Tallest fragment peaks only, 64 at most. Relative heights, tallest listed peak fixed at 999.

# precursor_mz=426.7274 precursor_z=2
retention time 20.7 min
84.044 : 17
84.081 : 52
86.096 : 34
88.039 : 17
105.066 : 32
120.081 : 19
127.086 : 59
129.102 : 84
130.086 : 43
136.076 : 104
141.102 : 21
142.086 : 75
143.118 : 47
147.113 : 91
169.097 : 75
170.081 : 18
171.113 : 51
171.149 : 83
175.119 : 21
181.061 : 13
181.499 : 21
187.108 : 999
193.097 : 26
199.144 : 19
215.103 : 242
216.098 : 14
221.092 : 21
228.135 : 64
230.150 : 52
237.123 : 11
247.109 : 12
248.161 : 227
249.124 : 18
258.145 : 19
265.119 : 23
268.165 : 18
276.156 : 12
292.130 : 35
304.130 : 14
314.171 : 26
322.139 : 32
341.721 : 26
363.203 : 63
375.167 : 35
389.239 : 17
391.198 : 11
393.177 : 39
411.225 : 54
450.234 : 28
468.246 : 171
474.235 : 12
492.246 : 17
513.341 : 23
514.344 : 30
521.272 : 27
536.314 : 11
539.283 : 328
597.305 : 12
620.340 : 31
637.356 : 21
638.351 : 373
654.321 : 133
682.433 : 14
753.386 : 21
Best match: DVVAGYTK
Estimated confidence: 0.99
Bond coverage: 6 of 7
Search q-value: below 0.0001
Protein: Rhoptry neck protein 2 (RON2, B6KV60)
Position in protein: 1081-1088
Observed mass: 851.440 Da
Order not shown by the fragments: D1-V2
Annotation:
* 187.108 = a2
* 638.351 = y6
* 539.283 = y5
* 215.103 = b2
* 248.161 = y2
* 468.246 = y4
* 136.076 = immonium Y
* 147.113 = y1
* 129.102 = y1-H2O
* 171.149 = internal VV-CO
* 228.135 = internal VAG
* 411.225 = y3
* 230.150 = y2-H2O
* 84.081 = immonium K-NH3
* 171.113 = internal VA
* 143.118 = internal VA-CO
* 130.086 = y1-NH3
* 393.177 = internal AGYT
* 292.130 = internal AGY
* 322.139 = internal GYT
* 620.340 = y6-H2O
* 450.234 = y4-H2O
* 521.272 = y5-H2O
* 314.171 = b3
* 193.097 = internal GY-CO
* 265.119 = internal YT
* 221.092 = internal GY
* 199.144 = internal VV
* 88.039 = a1
* 304.130 = internal GYT-H2O
* 247.109 = internal YT-H2O
* 391.198 = internal VAGY
* 237.123 = internal YT-CO

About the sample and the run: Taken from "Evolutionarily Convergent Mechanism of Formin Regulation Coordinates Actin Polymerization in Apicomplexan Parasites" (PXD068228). Taxonomy: Toxoplasma gondii ME49. The digestion used trypsin. Note that the instrument was Orbitrap Eclipse.